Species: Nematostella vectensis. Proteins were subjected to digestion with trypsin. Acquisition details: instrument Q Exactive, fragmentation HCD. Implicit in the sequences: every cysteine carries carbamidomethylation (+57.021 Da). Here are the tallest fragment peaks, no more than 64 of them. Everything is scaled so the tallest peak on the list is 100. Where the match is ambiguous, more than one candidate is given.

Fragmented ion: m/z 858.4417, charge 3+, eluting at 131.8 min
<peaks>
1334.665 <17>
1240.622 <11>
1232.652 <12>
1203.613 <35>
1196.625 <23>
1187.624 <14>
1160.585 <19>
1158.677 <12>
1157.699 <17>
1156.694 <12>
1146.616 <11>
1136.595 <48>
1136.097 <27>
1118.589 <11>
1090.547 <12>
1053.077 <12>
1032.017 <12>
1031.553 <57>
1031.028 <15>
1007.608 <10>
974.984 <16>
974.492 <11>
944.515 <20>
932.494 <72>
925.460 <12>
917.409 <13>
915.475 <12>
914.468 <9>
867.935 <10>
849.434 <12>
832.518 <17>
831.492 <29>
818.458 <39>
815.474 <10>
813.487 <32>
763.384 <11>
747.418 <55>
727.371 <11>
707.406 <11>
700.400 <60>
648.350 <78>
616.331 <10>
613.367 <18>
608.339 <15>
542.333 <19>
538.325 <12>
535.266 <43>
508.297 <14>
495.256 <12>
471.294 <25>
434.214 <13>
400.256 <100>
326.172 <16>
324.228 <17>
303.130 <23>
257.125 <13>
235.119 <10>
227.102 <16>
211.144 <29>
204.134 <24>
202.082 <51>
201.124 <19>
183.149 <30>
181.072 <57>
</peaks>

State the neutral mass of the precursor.
That works out to 2572.303 Da: (m/z − 1.00728) × 3.

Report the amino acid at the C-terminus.
Residue: arginine (R).

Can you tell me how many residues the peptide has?
Its length is 24 residues.

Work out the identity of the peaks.
mz,ion
434.214,y3 +QMR
535.266,y4 +T
648.350,y5 +L
747.418,y6 +V
818.458,y7 +A
932.494,y8 +N
1203.613,y11 +GDV
1334.665,y12 +M
974.492,y18(2+)
1031.028,y19(2+) +L
1136.097,y21(2+) +PI
202.082,b2 +SN
303.130,b3 +T
915.475,y8-NH3
495.256,b5-H2O
608.339,b6-H2O
707.406,b7-H2O
324.228,PIL internal
538.325,PILVD internal
1136.595,y21(2+) 13C

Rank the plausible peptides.
SNTPILVDGKDVMGDVNAVLTQMR
ID confidence: near certain, 99%

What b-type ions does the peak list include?
b2 and b3.

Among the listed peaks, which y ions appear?
y3, y4, y5, y6, y7, y8, y11, y12, y18, y19 and y21.

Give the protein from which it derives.
Glucose-6-phosphate isomerase (NEMVEDRAFT_v1g189712, A7SGU1), residues 107 to 130.

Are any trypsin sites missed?
Missed cleavages: 1; C-terminal to K10.